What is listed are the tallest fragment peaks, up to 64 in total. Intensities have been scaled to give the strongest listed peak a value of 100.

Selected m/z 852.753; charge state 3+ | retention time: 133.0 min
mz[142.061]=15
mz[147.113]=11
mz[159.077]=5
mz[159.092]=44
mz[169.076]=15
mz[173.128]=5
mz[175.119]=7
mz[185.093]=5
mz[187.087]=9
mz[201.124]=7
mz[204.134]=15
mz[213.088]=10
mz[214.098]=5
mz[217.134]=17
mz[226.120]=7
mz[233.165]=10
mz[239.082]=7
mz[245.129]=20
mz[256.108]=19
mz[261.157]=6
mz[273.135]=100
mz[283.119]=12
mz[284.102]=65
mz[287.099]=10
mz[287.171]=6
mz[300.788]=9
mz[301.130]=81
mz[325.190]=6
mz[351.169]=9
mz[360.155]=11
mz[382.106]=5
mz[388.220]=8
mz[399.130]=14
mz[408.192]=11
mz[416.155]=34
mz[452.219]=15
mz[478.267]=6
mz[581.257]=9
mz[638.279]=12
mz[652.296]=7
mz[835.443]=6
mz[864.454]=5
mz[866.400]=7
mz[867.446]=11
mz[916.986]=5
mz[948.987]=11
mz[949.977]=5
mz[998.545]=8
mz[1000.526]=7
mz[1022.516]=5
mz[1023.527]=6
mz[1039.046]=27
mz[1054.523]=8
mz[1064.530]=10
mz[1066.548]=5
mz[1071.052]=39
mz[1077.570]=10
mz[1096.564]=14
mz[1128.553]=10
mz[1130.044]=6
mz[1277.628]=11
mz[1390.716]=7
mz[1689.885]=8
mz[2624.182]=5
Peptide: NWDPFYTEILGRPTTLAETM(ox)GK - 0.99
Mods: oxidation on M20
Chemical formula: C115H174N28O36S
Calculated monoisotopic mass: 2555.2366 Da
Bond coverage: 14 of 21
Observed mass: 2555.237 Da
Order not fixed by the main ion series: N1-W2, T7-I9, G11-R12, P13-L16
What each peak is:
147.113: y(1)
204.134: y(2)
351.169: y(3)
452.219: y(4)
581.257: y(5)
652.296: y(6)
1064.530: y(10)
1277.628: y(12)
1390.716: y(13)
867.446: y(16)^2
948.987: y(17)^2
1022.516: y(18)^2
1071.052: y(19)^2
1128.553: y(20)^2
301.130: b(2)
416.155: b(3)
287.171: y(3)-CH4SO
388.220: y(4)-CH4SO
1000.526: y(10)-CH4SO
916.986: y(17)-CH4SO^2
1039.046: y(19)-CH4SO^2
1096.564: y(20)-CH4SO^2
283.119: b(2)-H2O
284.102: b(2)-NH3
399.130: b(3)-NH3
273.135: a(2)
185.093: internal DP-CO
213.088: internal DP
217.134: internal PF-CO
245.129: internal PF
360.155: internal DPF
408.192: internal PFY
638.279: internal PFYTE
159.092: immonium W

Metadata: Species: Rattus norvegicus. Sample conditions: strain: Sprague-Dawley; material: liver; treatment: none (standard diet alone); dose: 0 mg/kg body weight; medium: standard diet; time: 12 weeks. Protein digestion was performed with trypsin. Fragmentation by HCD; spectra measured on Q Exactive.